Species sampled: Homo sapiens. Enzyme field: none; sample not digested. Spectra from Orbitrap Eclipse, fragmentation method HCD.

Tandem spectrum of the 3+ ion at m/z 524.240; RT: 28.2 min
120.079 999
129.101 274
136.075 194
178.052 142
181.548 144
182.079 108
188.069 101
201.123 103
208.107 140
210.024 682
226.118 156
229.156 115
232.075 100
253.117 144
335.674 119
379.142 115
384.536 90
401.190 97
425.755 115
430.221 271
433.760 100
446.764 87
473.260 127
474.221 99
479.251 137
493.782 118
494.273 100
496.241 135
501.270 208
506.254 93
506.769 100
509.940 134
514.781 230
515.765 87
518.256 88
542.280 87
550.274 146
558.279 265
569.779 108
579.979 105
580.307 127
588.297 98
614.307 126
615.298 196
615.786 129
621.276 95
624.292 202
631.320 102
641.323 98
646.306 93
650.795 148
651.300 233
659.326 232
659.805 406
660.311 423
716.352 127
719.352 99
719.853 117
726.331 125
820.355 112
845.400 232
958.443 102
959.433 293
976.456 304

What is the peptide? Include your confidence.
RLC[+57.0215]AGTGENKC[+57.0215]AFS
Confidence in the match: confident

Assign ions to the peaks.
253.117 y2 +FS, 726.331 y6, 430.221 b3 +RLC[+57.0215], 501.270 b4 +A, 558.279 b5 +G, 659.326 b6 +T, 716.352 b7 +G, 845.400 b8 +E, 959.433 b9 +N, 624.292 b11(2+) +KC[+57.0215], 659.805 b12(2+) +A, 641.323 b6-H2O, 650.795 b12-H2O(2+), 651.300 b12-NH3(2+), 379.142 int C[+57.0215]AF, 120.079 F immonium, 660.311 b12(2+)+i

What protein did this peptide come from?
Lactotransferrin (LTF, P02788), residues 190 to 203.

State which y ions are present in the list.
y2 and y6.